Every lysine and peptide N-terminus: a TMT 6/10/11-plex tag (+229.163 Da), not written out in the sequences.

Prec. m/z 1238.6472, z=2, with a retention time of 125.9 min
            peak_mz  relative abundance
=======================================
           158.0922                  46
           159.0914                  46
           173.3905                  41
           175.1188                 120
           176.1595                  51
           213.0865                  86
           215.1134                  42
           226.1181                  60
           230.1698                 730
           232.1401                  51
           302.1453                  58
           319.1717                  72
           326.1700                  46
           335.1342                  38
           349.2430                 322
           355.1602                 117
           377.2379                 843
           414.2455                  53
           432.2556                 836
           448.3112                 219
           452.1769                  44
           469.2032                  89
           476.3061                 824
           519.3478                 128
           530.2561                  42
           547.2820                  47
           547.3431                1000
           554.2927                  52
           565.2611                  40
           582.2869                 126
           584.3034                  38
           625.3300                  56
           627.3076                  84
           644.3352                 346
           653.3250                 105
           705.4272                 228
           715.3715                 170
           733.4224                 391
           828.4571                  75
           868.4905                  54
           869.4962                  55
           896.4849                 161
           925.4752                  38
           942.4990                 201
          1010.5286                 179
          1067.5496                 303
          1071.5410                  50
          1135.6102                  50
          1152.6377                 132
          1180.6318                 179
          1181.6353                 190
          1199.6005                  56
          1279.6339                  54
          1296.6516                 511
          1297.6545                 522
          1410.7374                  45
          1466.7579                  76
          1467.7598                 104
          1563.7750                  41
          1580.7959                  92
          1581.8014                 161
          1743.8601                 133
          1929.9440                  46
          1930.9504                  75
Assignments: y1 = 175.1188 | y2 = 232.1401 | y3 = 319.1717 | y4 = 432.2556 | y5 = 547.2820 | y6 = 644.3352 | y7 = 715.3715 | y8 = 828.4571 | y9 = 942.4990 | y10 = 1071.5410 | y12 = 1199.6005 | y13 = 1296.6516 | y15 = 1466.7579 | y16 = 1580.7959 | y17 = 1743.8601 | y18 = 1929.9440 | b1 = 377.2379 | b2 = 476.3061 | b3 = 547.3431 | b4 = 733.4224 | b5 = 896.4849 | b6 = 1010.5286 | b7 = 1067.5496 | b8 = 1180.6318 | y1-NH3 = 158.0922 | y2-NH3 = 215.1134 | y3-NH3 = 302.1453 | y4-H2O = 414.2455 | y5-NH3 = 530.2561 | y6-NH3 = 627.3076 | y9-NH3 = 925.4752 | y13-NH3 = 1279.6339 | y16-NH3 = 1563.7750 | a1 = 349.2430 | a2 = 448.3112 | a3 = 519.3478 | a4 = 705.4272 | a5 = 868.4905 | a8 = 1152.6377 | internal-PD = 213.0865 | internal-PGA = 226.1181 | internal-PDL = 326.1700 | internal-YNG = 335.1342 | internal-PGAE = 355.1602 | internal-PGAEN = 469.2032 | internal-PGAENL = 582.2869 | immonium W = 159.0914 | whole tag = 230.1698 | a5+i = 869.4962 | b8+i = 1181.6353 | y13+i = 1297.6545 | y15+i = 1467.7598 | y16+i = 1581.8014 | y18+i = 1930.9504
Best candidate: FVAWYNGLPGAENLAPDLSGR
Estimated confidence: confident, 99%
Calculated monoisotopic mass: 2475.2749 Da
Precursor mass error: +2.0 ppm
Explained intensity: 95%
Bonds covered: 19 of 20
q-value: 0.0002
Organism: Drosophila melanogaster
Measured neutral mass: 2475.280 Da
Residues whose order the peaks leave open: G10-A11

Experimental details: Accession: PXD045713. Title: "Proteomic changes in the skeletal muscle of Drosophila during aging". Sampled organism(s): Drosophila melanogaster. Sample conditions: run type: fraction series; strain: w1118; material: thorax (skeletal muscle), male; mixed conditions: age 1 week and 8 weeks; fraction: 12. Proteins were proteolysed with trypsin. Note that the data were acquired on Orbitrap Fusion with HCD fragmentation.